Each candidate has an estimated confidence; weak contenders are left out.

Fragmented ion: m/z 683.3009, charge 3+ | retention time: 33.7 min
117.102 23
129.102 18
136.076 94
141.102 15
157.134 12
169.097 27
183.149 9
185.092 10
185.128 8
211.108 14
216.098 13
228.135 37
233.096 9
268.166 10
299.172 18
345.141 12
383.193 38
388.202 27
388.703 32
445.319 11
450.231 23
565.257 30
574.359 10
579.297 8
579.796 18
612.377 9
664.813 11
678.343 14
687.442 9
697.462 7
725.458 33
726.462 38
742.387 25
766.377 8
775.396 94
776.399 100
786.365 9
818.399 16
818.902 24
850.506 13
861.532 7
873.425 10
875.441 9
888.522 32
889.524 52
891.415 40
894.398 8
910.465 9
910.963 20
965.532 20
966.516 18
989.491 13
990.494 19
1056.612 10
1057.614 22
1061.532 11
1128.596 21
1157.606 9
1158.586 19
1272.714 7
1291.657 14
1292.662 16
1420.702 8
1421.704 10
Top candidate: EMTDGWFGNHMPDLNQR
Estimated confidence: high, 90%
Next best: none in contention
PTMs: none; Monoisotopic mass: 2046.8676 Da; Precursor mass error: +6.5 ppm; Share of listed intensity explained: 5%; Backbone bonds with an ion: 5 of 16; From protein: Alpha amylase catalytic region (Celly_2424, F0RHH5); Location: 308-324; Measured neutral mass: 2046.881 Da; Residues whose order the peaks leave open: E1-M2, T3-D4, G5-W6, F7-H10, P12-R17
Peak annotations: 742.387 = y6, 664.813 = y11++, 873.425 = y7, 786.365 = y13++, 233.096 = a2, 894.398 = y15++
Further peaks fit a co-eluting peptide: VQAISQEYYDYLEGLKK [z=3] - 228.135 = b2, 299.172 = b3, 574.359 = y5, 687.442 = y6, 850.506 = y7, 965.532 = y8, 1128.596 = y9, 1291.657 = y10, 1420.702 = y11

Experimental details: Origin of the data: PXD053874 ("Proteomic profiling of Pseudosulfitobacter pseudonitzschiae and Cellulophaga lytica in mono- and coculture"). Species in the dataset: Cellulophaga lytica and Pseudosulfitobacter pseudonitzschiae. Recorded for this sample: material: cells from agar colonies; medium: RMAR agar (1.2% agar). For digestion, trypsin was used. Instrument and fragmentation method: Orbitrap Exploris 480, HCD.